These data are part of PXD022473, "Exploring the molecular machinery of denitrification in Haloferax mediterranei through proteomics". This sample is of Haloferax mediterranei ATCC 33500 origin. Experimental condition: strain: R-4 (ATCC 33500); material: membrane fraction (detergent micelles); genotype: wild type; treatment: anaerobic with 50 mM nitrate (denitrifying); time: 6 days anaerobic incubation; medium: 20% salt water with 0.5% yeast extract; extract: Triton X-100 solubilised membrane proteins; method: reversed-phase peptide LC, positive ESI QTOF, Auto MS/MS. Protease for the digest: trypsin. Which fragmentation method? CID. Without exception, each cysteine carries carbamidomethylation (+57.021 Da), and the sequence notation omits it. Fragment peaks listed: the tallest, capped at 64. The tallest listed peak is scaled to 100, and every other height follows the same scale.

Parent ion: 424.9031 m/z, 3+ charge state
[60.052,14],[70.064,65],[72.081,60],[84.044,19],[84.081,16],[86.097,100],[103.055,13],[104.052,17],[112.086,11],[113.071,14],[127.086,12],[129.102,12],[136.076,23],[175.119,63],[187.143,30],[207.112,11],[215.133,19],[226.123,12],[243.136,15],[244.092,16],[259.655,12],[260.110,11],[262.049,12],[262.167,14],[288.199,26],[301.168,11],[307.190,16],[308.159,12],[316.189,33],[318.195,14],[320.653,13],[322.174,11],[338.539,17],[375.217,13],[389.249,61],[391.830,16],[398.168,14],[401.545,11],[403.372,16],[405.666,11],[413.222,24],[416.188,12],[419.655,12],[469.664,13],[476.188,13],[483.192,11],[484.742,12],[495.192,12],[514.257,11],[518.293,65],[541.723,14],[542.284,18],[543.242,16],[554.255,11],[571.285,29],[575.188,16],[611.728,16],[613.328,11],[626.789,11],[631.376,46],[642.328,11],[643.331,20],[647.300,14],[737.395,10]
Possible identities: {"K(+43.01)EVNGALETIR": "moderate, 65%", "(+43.01)-KEVNGALETIR": "very weak, 10%"}
Positional isomers that this scan does not fully resolve.
Peak annotations (top candidate): imm. V at 72.081, imm. E-18 at 84.044, imm. L/I at 86.097, imm. R-17 at 112.086, y_1 at 175.119, int. LE at 243.136, y_4^2 at 259.655, y_2 at 288.199, y_5-18^2 at 307.190, y_5^2 at 316.189, y_3 at 389.249, b_9-17^2 at 484.742, b_4 at 514.257, y_4 at 518.293, y_10-18^2 at 542.284, b_5-17 at 554.255, b_5 at 571.285, y_5 at 631.376, b_6 at 642.328, b_7-18 at 737.395